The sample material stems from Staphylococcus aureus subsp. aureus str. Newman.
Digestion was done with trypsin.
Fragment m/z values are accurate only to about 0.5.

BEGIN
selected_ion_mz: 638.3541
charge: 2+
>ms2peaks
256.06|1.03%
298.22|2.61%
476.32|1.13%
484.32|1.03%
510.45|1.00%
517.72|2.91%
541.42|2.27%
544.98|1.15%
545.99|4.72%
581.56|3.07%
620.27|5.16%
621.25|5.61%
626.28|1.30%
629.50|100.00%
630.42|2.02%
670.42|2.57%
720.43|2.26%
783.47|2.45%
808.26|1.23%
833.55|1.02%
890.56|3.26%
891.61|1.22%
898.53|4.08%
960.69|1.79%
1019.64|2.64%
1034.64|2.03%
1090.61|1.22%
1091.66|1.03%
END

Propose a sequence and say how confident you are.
{"QLK[+8.0142]DIENEIR[+10.0083]": "secure"}

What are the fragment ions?
298.22 [y2], 476.32 [b4-NH3], 517.72 [y8++], 541.42 [y4], 629.50 [p-H2O++], 670.42 [y5], 783.47 [y6], 898.53 [y7], 1034.64 [y8], 1091.66 [b9]

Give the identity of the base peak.
The signal at m/z 629.50 is annotated p-H2O++: the whole peptide after loss of water.

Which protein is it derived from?
Uncharacterized protein (NWMN_2160, A0A0H3KI87), residues 37 to 46.

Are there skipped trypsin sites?
Zero.

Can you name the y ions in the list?
y2, y4, y5, y6, y7 and y8.